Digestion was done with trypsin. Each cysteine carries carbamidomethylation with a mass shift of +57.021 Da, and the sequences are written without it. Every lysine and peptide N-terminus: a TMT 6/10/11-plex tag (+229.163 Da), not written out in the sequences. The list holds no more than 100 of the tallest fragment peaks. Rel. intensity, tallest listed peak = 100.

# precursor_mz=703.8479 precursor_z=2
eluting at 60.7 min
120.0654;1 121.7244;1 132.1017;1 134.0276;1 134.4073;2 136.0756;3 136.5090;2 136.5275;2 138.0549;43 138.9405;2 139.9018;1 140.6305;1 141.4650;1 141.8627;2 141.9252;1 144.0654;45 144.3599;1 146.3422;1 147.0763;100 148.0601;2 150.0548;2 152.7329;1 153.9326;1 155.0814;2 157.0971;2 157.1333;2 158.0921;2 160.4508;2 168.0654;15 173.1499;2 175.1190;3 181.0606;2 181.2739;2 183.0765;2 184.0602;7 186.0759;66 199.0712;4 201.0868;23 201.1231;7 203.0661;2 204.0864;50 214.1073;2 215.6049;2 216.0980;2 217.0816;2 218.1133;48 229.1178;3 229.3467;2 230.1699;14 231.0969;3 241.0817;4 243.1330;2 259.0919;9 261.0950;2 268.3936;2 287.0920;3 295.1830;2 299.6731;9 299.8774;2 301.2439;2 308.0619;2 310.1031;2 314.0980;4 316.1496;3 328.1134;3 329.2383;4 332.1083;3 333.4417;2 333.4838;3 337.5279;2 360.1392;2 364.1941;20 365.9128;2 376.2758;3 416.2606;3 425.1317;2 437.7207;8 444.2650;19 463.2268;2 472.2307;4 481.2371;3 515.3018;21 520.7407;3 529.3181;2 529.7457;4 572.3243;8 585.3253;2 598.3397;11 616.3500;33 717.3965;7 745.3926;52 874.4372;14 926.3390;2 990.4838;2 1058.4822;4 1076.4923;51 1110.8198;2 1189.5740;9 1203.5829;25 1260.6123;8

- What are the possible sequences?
  VDATEESDLAQ - 0.99

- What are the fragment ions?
  147.0763  y1
218.1133  y2
329.2383  b1
444.2650  b2
515.3018  b3
616.3500  b4
745.3926  b5
874.4372  b6
1076.4923  b8
1189.5740  b9
1260.6123  b10
201.0868  y2-NH3
598.3397  b4-H2O
1058.4822  b8-H2O
301.2439  a1
717.3965  a5
199.0712  internal-ES-H2O
201.1231  internal-DL-CO
203.0661  internal-SD
217.0816  internal-ES
229.1178  internal-DL
231.0969  internal-TE
241.0817  internal-EE-H2O
259.0919  internal-EE
314.0980  internal-ESD-H2O
316.1496  internal-SDL
332.1083  internal-ESD
360.1392  internal-TEE
230.1699  tag ion